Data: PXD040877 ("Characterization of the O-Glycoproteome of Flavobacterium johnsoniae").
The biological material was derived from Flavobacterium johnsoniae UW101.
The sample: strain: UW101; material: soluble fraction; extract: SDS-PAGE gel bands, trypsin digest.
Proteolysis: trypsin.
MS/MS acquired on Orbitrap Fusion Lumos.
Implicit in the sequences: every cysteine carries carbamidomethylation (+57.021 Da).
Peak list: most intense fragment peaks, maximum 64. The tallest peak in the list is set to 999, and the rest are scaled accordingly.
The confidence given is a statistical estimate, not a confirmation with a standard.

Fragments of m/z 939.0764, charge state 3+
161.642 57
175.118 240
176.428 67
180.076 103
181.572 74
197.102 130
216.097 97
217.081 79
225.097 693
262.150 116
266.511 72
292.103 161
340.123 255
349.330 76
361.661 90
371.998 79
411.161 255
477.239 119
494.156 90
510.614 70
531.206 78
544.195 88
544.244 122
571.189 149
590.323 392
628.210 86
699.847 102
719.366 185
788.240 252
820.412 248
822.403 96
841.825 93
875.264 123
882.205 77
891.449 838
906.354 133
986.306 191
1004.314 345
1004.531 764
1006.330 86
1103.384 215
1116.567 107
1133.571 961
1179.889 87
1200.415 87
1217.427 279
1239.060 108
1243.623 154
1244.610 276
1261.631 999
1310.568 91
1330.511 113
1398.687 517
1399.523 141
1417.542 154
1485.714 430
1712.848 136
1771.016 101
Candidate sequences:
- HSDACGCSEVNLSHQEIATELNTSR - 0.99
Share of listed intensity explained: 83%
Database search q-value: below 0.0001
Protein match: Transcriptional regulator, Crp/Fnr family (Fjoh_4871, A5FAA1)
Location: 157-181
Species: Flavobacterium johnsoniae
Measured neutral mass: 2814.207 Da
Order not fixed by the main ion series: H1-S2, N22-T23
Annotation: {"y(1)": 175.12, "a(2)": 197.10, "NT internal": 216.10, "SE internal": 217.08, "b(2)": 225.10, "y(2)": 262.15, "b(3)": 340.12, "b(4)": 411.16, "y(4)": 477.24, "b(5)": 571.19, "y(5)": 590.32, "b(6)": 628.21, "y(12)^2": 699.85, "y(6)": 719.37, "b(7)": 788.24, "y(7)": 820.41, "b(15)^2": 841.83, "b(8)": 875.26, "y(8)": 891.45, "b(16)^2": 906.35, "b(9)-18": 986.31, "b(9)": 1004.31, "y(9)": 1004.53, "b(10)": 1103.38, "y(10)": 1133.57, "b(11)": 1217.43, "y(11)-18": 1243.62, "y(11)-17": 1244.61, "y(11)": 1261.63, "b(12)": 1330.51, "y(12)": 1398.69, "b(13)-18": 1399.52, "b(13)": 1417.54, "y(13)": 1485.71, "y(15)": 1712.85}